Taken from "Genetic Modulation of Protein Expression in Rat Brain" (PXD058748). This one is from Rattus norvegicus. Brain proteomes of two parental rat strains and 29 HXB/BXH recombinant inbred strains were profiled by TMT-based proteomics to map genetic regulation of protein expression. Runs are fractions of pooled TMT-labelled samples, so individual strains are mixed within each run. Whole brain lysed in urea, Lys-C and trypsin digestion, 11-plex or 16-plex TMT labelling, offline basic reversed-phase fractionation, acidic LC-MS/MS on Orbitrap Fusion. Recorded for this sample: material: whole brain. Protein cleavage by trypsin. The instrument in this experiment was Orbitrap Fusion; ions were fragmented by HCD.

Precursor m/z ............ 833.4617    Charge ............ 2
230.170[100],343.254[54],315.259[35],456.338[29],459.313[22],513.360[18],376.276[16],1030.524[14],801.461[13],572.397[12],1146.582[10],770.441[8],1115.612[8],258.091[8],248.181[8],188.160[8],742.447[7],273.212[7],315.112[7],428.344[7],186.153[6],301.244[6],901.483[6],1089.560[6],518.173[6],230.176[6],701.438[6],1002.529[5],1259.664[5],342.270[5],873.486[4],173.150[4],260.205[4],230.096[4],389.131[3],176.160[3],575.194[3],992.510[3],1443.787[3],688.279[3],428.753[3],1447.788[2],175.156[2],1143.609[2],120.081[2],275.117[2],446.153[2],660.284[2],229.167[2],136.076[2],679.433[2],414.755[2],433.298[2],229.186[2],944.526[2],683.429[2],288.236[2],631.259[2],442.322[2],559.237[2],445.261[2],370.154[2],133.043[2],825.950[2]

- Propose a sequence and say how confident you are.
  [TMT6plex]-LLGPC[Carbamidomethyl]MEIM[Oxidation]K[TMT6plex]
Probability: 99%

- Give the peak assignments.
  imm(C(cam)) = 133.043; whole tag = 230.170; int(GPC[Carbamidomethyl]) = 315.112; a1 = 315.259; b1 = 343.254; y1 = 376.276; int(PC[Carbamidomethyl]M) = 389.131; a2 = 428.344; int(GPC[Carbamidomethyl]M) = 446.153; b2 = 456.338; y2-CH4SO = 459.313; b3 = 513.360; int(PC[Carbamidomethyl]ME) = 518.173; y3-CH4SO = 572.397; int(PC[Carbamidomethyl]MEI) = 631.259; y4-CH4SO = 701.438; a5 = 742.447; b5 = 770.441; parent-CH4SO^2 = 801.461; a6 = 873.486; b6 = 901.483; y6-CH4SO = 992.510; a7 = 1002.529; b7 = 1030.524; y7-CH4SO = 1089.560; a8 = 1115.612; b8 = 1143.609; y8-CH4SO = 1146.582; y9-CH4SO = 1259.664

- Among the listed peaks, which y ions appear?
  y1.

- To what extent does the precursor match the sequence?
  The computed m/z is 833.4607; the error is therefore +1.1 ppm.